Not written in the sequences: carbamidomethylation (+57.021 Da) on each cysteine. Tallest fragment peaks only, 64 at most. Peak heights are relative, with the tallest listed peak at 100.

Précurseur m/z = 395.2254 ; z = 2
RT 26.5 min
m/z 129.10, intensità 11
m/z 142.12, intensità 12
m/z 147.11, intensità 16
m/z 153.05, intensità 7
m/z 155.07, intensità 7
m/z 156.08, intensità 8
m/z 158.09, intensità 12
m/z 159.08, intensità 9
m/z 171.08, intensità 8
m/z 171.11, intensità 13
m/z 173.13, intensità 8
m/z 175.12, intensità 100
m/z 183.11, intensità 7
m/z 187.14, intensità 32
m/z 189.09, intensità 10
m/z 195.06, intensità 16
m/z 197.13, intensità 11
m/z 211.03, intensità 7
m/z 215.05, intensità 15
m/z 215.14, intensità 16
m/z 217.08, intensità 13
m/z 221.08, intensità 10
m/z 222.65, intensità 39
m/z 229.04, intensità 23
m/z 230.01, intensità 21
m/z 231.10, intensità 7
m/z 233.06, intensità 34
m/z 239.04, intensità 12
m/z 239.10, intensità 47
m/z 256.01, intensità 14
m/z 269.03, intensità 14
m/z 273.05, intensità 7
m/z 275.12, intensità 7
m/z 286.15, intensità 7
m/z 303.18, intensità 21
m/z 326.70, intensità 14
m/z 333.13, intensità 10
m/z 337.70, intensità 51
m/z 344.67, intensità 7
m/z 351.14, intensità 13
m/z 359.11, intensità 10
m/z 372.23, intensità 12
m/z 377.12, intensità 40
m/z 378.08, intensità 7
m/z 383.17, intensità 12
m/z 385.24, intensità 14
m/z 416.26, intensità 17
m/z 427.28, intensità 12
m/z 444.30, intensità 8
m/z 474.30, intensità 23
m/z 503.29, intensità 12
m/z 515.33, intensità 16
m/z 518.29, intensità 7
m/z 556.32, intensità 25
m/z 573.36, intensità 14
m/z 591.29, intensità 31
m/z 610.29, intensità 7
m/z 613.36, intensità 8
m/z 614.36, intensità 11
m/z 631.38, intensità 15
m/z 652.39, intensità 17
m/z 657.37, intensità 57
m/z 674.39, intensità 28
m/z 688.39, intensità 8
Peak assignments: 175.12 [y1 +R], 474.30 [y4 +TVV], 573.36 [y5 +V], 688.39 [y6 +D], 217.08 [b2 +TD], 158.09 [y1-NH3], 189.09 [a2]
Ranking:
- TDVTVVR (90%)
Chemical formula: C33H60N10O12; Monoisotopic mass: 788.4392 Da; Mass error: -3.8 ppm; Cleavages seen: 4 of 6; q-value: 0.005; Species: Homo sapiens; Measured neutral mass: 788.436 Da

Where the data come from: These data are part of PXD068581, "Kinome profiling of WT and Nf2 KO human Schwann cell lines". Sample organism: Homo sapiens. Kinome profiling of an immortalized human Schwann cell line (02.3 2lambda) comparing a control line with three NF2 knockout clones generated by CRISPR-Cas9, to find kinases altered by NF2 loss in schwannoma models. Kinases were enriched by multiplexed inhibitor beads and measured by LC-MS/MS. The sample: strain: hTERT ipn02.3 2lambda Schwann cell line; material: cultured Schwann cells; genotype: NF2 knockout; clone: NF2 knockout clone 3; medium: DMEM with 10% fetal bovine serum; extract: multiplexed kinase inhibitor bead (MIB) enrichment. Proteolysis: trypsin. Fragmentation: HCD; instrument: Q Exactive HF.